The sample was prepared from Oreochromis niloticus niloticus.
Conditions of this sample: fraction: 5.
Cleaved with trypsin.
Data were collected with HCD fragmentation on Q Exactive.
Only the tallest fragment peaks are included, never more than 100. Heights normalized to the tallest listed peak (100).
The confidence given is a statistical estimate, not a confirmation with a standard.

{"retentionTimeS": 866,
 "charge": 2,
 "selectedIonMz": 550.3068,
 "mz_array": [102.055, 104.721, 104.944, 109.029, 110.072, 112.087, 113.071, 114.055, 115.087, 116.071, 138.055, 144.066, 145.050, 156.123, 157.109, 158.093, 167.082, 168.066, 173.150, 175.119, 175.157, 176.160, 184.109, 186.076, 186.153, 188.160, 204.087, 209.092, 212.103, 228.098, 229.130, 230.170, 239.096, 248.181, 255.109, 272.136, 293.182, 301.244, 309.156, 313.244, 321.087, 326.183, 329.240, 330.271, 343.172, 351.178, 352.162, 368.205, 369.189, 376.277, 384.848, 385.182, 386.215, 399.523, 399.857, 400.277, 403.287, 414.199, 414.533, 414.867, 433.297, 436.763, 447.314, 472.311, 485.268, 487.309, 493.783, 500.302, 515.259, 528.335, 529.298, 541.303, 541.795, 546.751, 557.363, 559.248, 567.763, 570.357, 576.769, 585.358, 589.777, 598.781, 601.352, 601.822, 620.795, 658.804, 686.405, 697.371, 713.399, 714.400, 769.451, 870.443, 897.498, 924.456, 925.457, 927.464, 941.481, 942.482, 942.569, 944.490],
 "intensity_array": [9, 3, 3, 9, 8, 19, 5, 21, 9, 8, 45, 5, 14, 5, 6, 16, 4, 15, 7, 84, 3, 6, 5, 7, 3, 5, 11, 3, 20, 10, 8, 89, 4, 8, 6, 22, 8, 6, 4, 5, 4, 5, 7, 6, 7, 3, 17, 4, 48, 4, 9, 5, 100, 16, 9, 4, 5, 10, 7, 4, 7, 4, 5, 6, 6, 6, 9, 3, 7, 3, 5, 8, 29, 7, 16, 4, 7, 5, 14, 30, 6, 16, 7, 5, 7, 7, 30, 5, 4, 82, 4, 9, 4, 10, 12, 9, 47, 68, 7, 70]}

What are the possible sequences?
(ac)-ANK(tmt)EPNR (prob. 0.98)

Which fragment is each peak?
175.12 -> y1 | 386.22 -> y3 | 515.26 -> y4 | 436.76 -> y5 2+ | 493.78 -> y6 2+ | 114.06 -> b1 | 228.10 -> b2 | 585.36 -> b3 | 714.40 -> b4 | 157.11 -> y1-H2O | 158.09 -> y1-NH3 | 272.14 -> y2-NH3 | 368.21 -> y3-H2O | 369.19 -> y3-NH3 | 485.27 -> y6-NH3 2+ | 697.37 -> b4-NH3 | 557.36 -> a3 | 686.41 -> a4 | 541.30 -> precursor-H2O 2+ | 541.80 -> precursor-NH3 2+ | 601.35 -> int. NK(tmt)E | 102.06 -> imm(E) | 112.09 -> imm(R-NH3) | 230.17 -> cleaved tag